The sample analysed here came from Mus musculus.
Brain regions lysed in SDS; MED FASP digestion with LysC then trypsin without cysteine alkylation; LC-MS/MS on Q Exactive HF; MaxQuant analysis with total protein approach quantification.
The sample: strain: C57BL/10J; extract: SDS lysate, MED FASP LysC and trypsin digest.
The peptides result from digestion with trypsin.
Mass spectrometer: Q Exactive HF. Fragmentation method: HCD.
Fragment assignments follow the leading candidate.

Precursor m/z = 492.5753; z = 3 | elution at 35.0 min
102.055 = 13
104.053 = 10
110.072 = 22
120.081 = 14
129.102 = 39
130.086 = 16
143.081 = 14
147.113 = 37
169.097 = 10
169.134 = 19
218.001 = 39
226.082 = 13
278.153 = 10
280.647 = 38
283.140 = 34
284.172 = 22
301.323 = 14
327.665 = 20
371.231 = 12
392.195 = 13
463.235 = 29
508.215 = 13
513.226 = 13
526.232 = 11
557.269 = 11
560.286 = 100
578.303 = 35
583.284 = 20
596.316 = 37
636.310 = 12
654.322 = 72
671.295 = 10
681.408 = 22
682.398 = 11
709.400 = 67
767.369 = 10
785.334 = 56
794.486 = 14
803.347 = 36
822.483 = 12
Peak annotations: y1 = 147.113 | y2 = 278.153 | y3 = 392.195 | y4 = 463.235 | y5 = 560.286 | y5(2+) = 280.647 | b7 = 803.347 | y1-H2O = 129.102 | y1-NH3 = 130.086 | b2-H2O = 226.082 | b4-H2O = 513.226 | b6-H2O = 671.295 | b7-H2O = 785.334 | a1 = 102.055 | internal PAN = 283.140 | immonium M = 104.053
Suggested sequence: ENMRTGNLPANMK
Confidence: secure, 99%
Other contenders: nothing close
Calculated monoisotopic mass: 1474.7021 Da; Species: Mus musculus; Precursor neutral mass: 1474.704 Da; Order not shown by the fragments: E1-N7